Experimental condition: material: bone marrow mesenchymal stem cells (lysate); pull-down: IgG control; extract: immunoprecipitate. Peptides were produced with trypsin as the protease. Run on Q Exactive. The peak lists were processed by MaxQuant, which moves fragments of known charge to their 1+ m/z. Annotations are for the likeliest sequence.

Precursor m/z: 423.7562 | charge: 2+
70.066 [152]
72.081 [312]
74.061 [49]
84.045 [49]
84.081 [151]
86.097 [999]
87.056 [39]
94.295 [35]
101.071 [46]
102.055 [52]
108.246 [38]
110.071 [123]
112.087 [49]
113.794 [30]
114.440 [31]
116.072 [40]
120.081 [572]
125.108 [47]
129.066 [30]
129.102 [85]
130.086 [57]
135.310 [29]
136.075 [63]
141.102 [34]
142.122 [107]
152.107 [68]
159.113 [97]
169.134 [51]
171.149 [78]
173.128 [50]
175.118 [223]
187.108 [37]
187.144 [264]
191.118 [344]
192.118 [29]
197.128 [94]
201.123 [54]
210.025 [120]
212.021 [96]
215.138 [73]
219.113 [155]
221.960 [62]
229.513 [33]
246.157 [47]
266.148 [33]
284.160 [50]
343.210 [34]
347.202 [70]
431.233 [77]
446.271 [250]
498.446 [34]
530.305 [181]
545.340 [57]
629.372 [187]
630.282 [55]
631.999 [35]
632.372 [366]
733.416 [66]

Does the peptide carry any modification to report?
No modification to report.

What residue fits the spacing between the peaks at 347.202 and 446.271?
The two peaks differ by 99.069; this matches valine (V), residue mass 99.068.

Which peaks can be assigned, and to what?
- immonium V, 72.081
- immonium T, 74.061
- immonium L/I, 86.097
- immonium R-NH3, 112.087
- SV-CO internal, 159.113
- VT-CO internal, 173.128
- y1, 175.118
- SV internal, 187.108
- a2, 187.144
- b2-H2O, 197.128
- VT internal, 201.123
- b2, 215.138
- y2, 246.157
- b3-H2O, 284.160
- y3, 347.202
- y4, 446.271
- y5, 545.340
- y6, 632.372
- y7, 733.416

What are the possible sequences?
LTSVVTAR
Certainty: secure

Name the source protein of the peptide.
LIM domain 7 (Lmo7, A0ABK0LP56), residues 935 to 942; the same sequence is also encoded elsewhere (other genes: 2).

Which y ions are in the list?
y1, y2, y3, y4, y5, y6 and y7.

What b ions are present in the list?
b2.